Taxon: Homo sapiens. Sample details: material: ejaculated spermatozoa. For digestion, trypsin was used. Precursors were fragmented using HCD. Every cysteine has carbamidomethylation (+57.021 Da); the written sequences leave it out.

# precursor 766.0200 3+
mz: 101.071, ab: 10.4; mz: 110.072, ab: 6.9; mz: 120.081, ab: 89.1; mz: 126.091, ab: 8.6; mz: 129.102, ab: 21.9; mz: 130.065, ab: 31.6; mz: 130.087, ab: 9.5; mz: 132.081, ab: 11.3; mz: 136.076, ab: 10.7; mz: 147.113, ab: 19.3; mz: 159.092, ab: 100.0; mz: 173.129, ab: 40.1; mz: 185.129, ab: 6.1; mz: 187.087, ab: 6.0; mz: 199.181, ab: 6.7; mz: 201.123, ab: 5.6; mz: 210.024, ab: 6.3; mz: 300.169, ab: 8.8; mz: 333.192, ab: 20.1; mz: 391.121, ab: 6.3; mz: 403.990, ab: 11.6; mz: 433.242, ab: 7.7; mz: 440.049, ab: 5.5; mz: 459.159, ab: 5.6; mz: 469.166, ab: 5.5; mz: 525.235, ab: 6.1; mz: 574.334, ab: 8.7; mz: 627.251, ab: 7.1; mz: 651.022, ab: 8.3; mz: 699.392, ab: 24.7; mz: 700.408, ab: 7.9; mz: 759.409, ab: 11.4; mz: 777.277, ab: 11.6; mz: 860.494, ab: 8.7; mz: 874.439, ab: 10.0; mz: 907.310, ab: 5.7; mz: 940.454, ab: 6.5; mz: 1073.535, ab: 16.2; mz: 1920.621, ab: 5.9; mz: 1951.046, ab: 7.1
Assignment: M[Oxidation]NETGNNFWLAQDANGAIWK
Confidence: 90%
Modifications: oxidation on M1; Formula: C101H146N28O32S; Theoretical neutral mass: 2295.0379 Da; Matched intensity: 57%; Bonds covered: 7 of 19; From protein: Cilia- and flagella-associated protein 44 (CFAP44, Q96MT7); Position in protein: 431-450; Residues the ladder does not order: M1-N7, F8-L10, A11-Q12, A14-N15, G16-I18
Peak annotations:
ion	m/z
immonium W	159.092
immonium F	120.081
y(1)-H2O	129.102
y(2)	333.192
y(1)	147.113
y(10)	1073.535
b(7)	777.277
y(7)	759.409
immonium Q	101.071
y(8)	874.439
y(1)-NH3	130.087
int WL	300.169
y(5)	574.334
int LA	185.129